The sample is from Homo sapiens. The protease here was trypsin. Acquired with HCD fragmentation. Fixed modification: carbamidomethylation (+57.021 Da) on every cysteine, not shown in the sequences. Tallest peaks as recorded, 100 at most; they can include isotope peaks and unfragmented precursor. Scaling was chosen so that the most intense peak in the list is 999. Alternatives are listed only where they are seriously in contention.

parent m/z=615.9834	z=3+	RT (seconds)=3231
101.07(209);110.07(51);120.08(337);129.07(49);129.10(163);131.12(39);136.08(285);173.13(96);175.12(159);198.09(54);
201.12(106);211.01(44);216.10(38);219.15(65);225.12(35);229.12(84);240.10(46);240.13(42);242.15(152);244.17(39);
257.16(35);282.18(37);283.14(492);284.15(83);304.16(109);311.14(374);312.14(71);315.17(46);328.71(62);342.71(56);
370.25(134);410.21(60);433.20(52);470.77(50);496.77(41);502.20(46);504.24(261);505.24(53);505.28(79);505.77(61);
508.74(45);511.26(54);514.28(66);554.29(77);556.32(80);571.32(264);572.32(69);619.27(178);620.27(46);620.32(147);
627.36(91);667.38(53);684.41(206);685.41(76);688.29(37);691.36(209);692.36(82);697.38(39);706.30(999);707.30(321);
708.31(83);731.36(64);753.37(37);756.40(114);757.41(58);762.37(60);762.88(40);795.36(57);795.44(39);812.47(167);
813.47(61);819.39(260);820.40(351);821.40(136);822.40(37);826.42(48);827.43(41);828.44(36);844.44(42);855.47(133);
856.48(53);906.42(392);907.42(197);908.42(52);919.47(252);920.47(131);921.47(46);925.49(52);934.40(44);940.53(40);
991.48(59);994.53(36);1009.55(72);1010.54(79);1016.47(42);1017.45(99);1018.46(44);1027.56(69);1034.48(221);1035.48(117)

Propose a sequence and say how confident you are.
KQISNLQQSISDAEQ(deam)R
Confidence in the match: 99%

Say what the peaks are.
101.07 (Q immonium) | 120.08 (b2-H2O++) | 173.13 (internal-IS-CO) | 175.12 (y1) | 198.09 (internal-QS-H2O) | 201.12 (internal-IS) | 216.10 (internal-QS) | 240.13 (b2-NH3) | 242.15 (internal-QI) | 257.16 (b2) | 304.16 (y2) | 315.17 (internal-ISN) | 342.71 (b6++) | 370.25 (b3) | 433.20 (y3) | 470.77 (b8++) | 504.24 (y4) | 505.24 (y4 M+1) | 505.28 (b9-H2O++) | 505.77 (b9-NH3++) | 508.74 (y9-H2O++) | 514.28 (b9++) | 554.29 (b5-NH3) | 571.32 (b5) | 572.32 (b5 M+1) | 619.27 (y5) | 620.27 (y5 M+1) | 667.38 (b6-NH3) | 684.41 (b6) | 685.41 (b6 M+1) | 688.29 (y6-H2O) | 706.30 (y6) | 707.30 (y6 M+1) | 708.31 (y6 M+2) | 795.44 (b7-NH3) | 812.47 (b7) | 813.47 (b7 M+1) | 819.39 (y7) | 906.42 (y8) | 907.42 (y8 M+1) | 908.42 (y8 M+2) | 940.53 (b8) | 1009.55 (b9-H2O) | 1016.47 (y9-H2O) | 1017.45 (y9-NH3) | 1018.46 (y9-NH3 M+1) | 1027.56 (b9) | 1034.48 (y9) | 1035.48 (y9 M+1)
Probable second peptide in the scan: YFVEAGAM(ox)AVR [z=2] - 311.14 (b2) | 410.21 (b3) | 620.32 (y6) | 691.36 (y7) | 820.40 (y8) | 919.47 (y9)